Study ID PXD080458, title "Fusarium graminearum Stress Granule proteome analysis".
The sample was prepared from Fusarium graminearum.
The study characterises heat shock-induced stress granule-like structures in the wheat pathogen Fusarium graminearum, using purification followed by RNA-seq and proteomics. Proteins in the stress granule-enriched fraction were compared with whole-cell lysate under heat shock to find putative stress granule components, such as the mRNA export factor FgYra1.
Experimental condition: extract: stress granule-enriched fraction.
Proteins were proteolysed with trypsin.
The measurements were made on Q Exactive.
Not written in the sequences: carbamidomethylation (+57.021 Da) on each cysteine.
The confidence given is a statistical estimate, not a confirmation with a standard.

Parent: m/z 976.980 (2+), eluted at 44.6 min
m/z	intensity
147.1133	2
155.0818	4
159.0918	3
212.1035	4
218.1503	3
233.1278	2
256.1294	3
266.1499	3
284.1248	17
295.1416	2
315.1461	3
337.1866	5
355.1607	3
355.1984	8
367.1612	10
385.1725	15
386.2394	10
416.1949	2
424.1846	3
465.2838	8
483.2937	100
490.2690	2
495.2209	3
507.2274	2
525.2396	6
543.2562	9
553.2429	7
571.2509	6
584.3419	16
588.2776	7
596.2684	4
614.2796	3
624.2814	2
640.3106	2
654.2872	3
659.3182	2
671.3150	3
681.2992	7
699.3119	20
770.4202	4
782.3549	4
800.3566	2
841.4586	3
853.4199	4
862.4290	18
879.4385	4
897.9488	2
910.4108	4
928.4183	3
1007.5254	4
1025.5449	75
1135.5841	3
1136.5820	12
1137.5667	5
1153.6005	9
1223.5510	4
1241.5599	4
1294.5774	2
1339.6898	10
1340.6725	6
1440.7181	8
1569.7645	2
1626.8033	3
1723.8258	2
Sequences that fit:
* ASAPGETWQPSAWTPPAAK 99%
Modified residues: none
Chemical formula: C89H129N23O27
Explained intensity: 80%
Protein match: Uncharacterized protein (FUG_LOCUS244950, A0A679NBN8)
Position in protein: 170-188
Organism: Gibberella zeae
Observed mass: 1951.945 Da
Residues whose order the peaks leave open: A1-S2, P10-S11, P16-A17
Peak annotations:
m/z 147.1133: y1
m/z 155.0818: internal PG
m/z 159.0918: imm(W)
m/z 212.1035: b3-H2O
m/z 218.1503: y2
m/z 256.1294: internal SAP
m/z 266.1499: internal PPA
m/z 284.1248: internal PGE
m/z 315.1461: internal WQ
m/z 337.1866: internal PPAA
m/z 355.1607: internal APGE
m/z 385.1725: internal PGET
m/z 386.2394: y4
m/z 416.1949: internal TWQ
m/z 483.2937: y5
m/z 495.2209: b6-H2O
m/z 543.2562: internal PSAWT
m/z 571.2509: internal PGETW
m/z 584.3419: y6
m/z 596.2684: b7-H2O
m/z 614.2796: b7
m/z 640.3106: internal PSAWTP
m/z 699.3119: internal PGETWQ
m/z 770.4202: y7
m/z 782.3549: b8-H2O
m/z 800.3566: b8
m/z 841.4586: y8
m/z 853.4199: y16-H2O^2+
m/z 862.4290: y16^2+
m/z 897.9488: y17^2+
m/z 910.4108: b9-H2O
m/z 928.4183: b9
m/z 1007.5254: y10-H2O
m/z 1025.5449: y10
m/z 1135.5841: y11-H2O
m/z 1136.5820: y11-NH3
m/z 1153.6005: y11
m/z 1339.6898: y12
m/z 1440.7181: y13
m/z 1569.7645: y14
m/z 1626.8033: y15